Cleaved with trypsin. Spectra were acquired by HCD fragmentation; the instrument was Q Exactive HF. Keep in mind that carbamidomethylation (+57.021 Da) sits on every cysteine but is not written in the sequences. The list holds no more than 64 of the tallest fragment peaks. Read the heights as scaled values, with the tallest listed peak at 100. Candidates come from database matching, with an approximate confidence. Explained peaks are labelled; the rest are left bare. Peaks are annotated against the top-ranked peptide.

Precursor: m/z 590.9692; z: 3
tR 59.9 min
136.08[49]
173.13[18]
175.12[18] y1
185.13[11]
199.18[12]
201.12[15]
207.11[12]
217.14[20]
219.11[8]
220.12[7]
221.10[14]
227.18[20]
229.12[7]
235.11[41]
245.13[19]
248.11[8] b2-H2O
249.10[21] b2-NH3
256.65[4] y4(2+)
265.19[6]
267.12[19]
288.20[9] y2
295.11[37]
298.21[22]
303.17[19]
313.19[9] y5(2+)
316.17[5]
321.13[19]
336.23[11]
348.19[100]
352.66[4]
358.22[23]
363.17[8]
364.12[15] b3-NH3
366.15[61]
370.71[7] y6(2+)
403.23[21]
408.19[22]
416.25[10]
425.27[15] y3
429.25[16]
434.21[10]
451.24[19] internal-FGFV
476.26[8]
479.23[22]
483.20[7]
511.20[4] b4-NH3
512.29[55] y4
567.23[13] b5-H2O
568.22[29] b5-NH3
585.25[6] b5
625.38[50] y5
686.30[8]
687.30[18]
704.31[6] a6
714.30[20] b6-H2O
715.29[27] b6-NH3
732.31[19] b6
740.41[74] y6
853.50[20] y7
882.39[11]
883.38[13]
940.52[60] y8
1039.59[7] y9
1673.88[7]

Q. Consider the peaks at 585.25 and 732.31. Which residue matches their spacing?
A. Difference 147.06, in line with phenylalanine (F) (residue mass 147.07).

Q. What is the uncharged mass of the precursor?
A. From (m/z − 1.00728) × 3 we get 1769.886 Da.

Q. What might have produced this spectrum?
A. QHDFGFVSLDISHIR, probability 99%

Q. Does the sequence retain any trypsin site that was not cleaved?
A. No missed sites.

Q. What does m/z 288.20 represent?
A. Assignment for m/z 288.20: y2, i.e. the last 2 residues (IR), charge 1+.

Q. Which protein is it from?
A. Titin (sls, Q9I7U4), residues 2408 to 2422.

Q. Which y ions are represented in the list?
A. y1, y2, y3, y4, y5, y6, y7, y8 and y9.